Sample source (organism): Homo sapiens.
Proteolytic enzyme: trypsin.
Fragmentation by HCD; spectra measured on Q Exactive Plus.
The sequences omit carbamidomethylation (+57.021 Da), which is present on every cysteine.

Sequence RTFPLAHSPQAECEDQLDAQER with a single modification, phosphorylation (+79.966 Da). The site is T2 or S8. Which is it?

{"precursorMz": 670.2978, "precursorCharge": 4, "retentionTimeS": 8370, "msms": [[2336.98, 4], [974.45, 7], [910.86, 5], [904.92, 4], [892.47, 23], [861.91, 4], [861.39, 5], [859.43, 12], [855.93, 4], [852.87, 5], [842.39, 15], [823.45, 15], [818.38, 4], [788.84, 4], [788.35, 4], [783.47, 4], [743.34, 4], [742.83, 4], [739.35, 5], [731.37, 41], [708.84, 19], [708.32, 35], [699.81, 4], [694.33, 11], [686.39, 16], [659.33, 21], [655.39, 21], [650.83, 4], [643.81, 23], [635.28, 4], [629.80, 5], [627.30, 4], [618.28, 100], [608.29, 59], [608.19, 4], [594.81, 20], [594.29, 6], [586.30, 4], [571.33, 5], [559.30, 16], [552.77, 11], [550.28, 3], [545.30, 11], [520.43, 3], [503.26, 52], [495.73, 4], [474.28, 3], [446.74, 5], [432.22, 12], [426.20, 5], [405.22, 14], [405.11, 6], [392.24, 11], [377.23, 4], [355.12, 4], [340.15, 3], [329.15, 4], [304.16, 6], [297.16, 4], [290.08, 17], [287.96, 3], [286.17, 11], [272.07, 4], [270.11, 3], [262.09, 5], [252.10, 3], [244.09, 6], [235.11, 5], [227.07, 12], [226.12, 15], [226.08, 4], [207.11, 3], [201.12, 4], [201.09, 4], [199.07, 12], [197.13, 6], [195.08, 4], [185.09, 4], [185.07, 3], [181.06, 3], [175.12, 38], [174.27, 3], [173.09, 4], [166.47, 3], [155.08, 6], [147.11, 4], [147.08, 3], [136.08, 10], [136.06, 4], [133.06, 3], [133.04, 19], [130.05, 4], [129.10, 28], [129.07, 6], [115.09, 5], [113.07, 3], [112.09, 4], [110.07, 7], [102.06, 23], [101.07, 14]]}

Modification at S8 explains b3 at 405.22, b6 at 686.39 and b7 at 823.45; modification at T2 does not. The site is S8, that is, RTFPLAHS(+79.97)PQAECEDQLDAQER.

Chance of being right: 0.99
Ion assignments: {"175.12": "y1 +R", "304.16": "y2 +E", "432.22": "y3 +Q", "503.26": "y4 +A", "618.28": "y5 +D", "731.37": "y6 +L", "859.43": "y7 +Q", "974.45": "y8 +D", "405.22": "b3 +RTF", "686.39": "b6 +PLA", "823.45": "b7 +H", "495.73": "b8++ +S(+79.97)", "608.29": "b10++ +PQ", "643.81": "b11++ +A", "708.32": "b12++ +E", "788.35": "b13++ +C", "852.87": "b14++ +E", "842.39": "y7-NH3", "892.47": "b8-H3PO4", "446.74": "b8-H3PO4++", "559.30": "b10-H3PO4++", "594.81": "b11-H3PO4++", "635.28": "b11-NH3++", "659.33": "b12-H3PO4++", "699.81": "b12-NH3++", "739.35": "b13-H3PO4++", "861.39": "b15-H3PO4++", "377.23": "a3", "173.09": "int AE-CO", "201.09": "int AE", "226.12": "int PQ", "244.09": "int DQ", "262.09": "int EC-CO", "272.07": "int EC-H2O", "290.08": "int EC", "297.16": "int PQA", "329.15": "int QAE", "405.11": "int CED", "426.20": "int PQAE", "101.07": "imm. Q", "102.06": "imm. E", "110.07": "imm. H", "112.09": "imm. R-NH3", "133.04": "imm. C(cam)"}